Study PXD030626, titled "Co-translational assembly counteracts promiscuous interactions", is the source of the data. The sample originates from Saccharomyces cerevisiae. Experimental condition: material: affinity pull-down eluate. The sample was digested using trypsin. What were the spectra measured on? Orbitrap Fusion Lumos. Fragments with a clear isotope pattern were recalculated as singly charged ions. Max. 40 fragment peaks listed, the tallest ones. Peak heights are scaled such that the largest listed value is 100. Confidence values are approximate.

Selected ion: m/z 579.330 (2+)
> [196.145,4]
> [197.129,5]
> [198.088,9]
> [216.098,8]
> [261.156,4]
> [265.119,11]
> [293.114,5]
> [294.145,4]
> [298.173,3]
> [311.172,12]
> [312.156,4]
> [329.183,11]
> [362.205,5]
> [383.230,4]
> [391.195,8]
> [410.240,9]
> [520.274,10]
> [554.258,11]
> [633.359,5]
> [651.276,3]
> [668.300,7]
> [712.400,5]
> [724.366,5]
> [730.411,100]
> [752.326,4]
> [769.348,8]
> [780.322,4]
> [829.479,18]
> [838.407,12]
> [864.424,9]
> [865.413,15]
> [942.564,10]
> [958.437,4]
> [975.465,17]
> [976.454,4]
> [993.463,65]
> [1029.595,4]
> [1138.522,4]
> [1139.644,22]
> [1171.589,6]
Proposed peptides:
  QSIVPLSATNK: 99%
Formula: C50H88N14O17 | Theoretical neutral mass: 1156.6452 Da | Matched intensity: 48% | Bonds covered: 8 of 10 | Protein: Ubiquitin carboxyl-terminal hydrolase 2 (UBP2, Q01476) | Species: Saccharomyces cerevisiae | Neutral mass: 1156.645 Da | Order taken from the database: S7-A8, N10-K11
Interpreted peaks:
> [196.145,4] "?"
> [197.129,5] "VP internal"
> [198.088,9] "b(2)-H2O"
> [216.098,8] "b(2)"
> [261.156,4] "y(2)"
> [265.119,11] "?"
> [293.114,5] "?"
> [294.145,4] "?"
> [298.173,3] "?"
> [311.172,12] "b(3)-H2O"
> [312.156,4] "b(3)-NH3"
> [329.183,11] "b(3)"
> [362.205,5] "y(3)"
> [383.230,4] "?"
> [391.195,8] "?"
> [410.240,9] "b(4)-H2O"
> [520.274,10] "y(5)"
> [554.258,11] "?"
> [633.359,5] "y(6)"
> [651.276,3] "?"
> [668.300,7] "?"
> [712.400,5] "y(7)-H2O"
> [724.366,5] "?"
> [730.411,100] "y(7)"
> [752.326,4] "?"
> [769.348,8] "?"
> [780.322,4] "?"
> [829.479,18] "y(8)"
> [838.407,12] "?"
> [864.424,9] "?"
> [865.413,15] "?"
> [942.564,10] "y(9)"
> [958.437,4] "?"
> [975.465,17] "?"
> [976.454,4] "?"
> [993.463,65] "?"
> [1029.595,4] "y(10)"
> [1138.522,4] "?"
> [1139.644,22] "?"
> [1171.589,6] "?"